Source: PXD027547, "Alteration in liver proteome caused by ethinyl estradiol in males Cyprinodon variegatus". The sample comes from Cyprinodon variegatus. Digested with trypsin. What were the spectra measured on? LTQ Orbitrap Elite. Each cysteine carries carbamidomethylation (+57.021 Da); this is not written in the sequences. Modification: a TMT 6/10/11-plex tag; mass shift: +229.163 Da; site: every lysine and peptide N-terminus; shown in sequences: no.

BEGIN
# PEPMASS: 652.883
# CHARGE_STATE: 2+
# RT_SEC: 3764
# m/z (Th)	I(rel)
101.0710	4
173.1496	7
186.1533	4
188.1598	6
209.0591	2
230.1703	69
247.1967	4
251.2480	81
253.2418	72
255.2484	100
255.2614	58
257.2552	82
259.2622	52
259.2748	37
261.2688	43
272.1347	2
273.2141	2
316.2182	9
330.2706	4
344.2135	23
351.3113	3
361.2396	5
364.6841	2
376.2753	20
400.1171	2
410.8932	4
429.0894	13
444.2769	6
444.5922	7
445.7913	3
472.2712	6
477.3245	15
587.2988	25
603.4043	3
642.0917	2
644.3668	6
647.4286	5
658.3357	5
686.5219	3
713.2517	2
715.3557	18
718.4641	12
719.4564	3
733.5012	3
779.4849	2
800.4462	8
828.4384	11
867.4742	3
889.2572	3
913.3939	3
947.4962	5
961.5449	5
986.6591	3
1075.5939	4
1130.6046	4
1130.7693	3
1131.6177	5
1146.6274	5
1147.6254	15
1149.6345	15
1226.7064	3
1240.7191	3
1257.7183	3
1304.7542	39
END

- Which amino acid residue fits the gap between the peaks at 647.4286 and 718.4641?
  Taking the difference yields 71.0355, in agreement with alanine (A), residue mass 71.0371.

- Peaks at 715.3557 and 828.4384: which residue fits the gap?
  The spacing comes out at 113.0827. That corresponds to leucine or isoleucine (L/I), residue mass 113.0841.

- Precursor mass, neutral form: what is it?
  Neutral mass = 2 × (m/z − 1.00728) = 1303.751 Da.

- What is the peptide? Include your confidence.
  NQDAGLTK
Chance of being right: 99%

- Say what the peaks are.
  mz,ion
101.0710,Imm-Q
230.1703,cleaved tag
316.2182,a1
344.2135,b1
376.2753,y1
444.2769,a2
472.2712,b2
477.3245,y2
587.2988,b3
644.3668,parent-NH3++
647.4286,y4
658.3357,b4
715.3557,b5
718.4641,y5
800.4462,a6
828.4384,b6
961.5449,y7
1304.7542,parent

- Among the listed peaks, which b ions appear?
  b1, b2, b3, b4, b5 and b6.

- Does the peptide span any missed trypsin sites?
  Zero missed sites.

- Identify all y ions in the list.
  y1, y2, y4, y5 and y7.